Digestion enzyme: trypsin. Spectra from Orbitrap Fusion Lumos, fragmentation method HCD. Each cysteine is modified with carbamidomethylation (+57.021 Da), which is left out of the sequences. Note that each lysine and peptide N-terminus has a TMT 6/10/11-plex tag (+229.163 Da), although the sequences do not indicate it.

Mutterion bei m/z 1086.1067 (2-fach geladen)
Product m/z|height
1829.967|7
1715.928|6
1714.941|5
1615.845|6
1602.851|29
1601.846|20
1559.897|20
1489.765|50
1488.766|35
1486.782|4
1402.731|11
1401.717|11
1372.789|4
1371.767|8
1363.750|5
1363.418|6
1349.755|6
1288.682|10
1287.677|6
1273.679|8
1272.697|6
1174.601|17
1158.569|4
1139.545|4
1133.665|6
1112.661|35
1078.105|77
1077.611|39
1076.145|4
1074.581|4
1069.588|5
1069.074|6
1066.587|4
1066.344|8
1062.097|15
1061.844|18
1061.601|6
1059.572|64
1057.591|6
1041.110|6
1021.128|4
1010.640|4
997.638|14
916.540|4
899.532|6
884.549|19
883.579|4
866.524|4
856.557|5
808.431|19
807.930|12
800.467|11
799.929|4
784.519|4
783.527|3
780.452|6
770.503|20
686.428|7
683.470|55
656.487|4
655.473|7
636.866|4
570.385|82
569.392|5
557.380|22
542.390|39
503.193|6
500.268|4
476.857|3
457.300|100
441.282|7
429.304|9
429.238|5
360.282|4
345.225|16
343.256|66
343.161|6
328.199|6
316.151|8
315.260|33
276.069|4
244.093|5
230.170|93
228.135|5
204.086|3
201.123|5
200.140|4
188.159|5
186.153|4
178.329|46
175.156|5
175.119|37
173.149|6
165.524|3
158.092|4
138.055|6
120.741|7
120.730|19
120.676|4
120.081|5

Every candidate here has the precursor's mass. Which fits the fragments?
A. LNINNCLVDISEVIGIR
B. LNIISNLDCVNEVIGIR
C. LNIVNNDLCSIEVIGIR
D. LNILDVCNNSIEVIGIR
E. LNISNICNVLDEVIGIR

B, LNIISNLDCVNEVIGIR. Series b and y, matched ions: 9 for A, 23 for B, 9 for C, 12 for D and 11 for E.

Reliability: 99%
Ion assignments: b_2 (457.30), cleaved tag (230.17), b_3 (570.39), parent-NH3^2 iso1 (1078.11), b_1 (343.26), y_9 (1059.57), b_4 (683.47), y_13 iso1 (1489.77), a_3 (542.39), parent-NH3^2 (1077.61), y_1 (175.12), y_13 (1488.77), b_8 (1112.66), a_1 (315.26), y_14 iso1 (1602.85), y_5 (557.38), b_5 (770.50), y_14 (1601.85), b_6 (884.55), y_10 (1174.60), y_3 (345.23), b_7 (997.64), y_12 iso1 (1402.73), y_7 (800.47), y_12 (1401.72), a_2 (429.30), b_10 (1371.77), y_6 (686.43), a_4 (655.47), y_4-NH3 (441.28), int(NLD) (343.16), y_8 (899.53), b_9 (1272.70), y_11 (1287.68), int(NLDC) (503.19), y_3-NH3 (328.20), int(NE) (244.09), int(IS) (201.12), y_15 (1714.94), a_6 (856.56), int(NI) (228.14), int(NI-CO) (200.14), b_6-H2O (866.52), y_1-NH3 (158.09), int(DC) (276.07)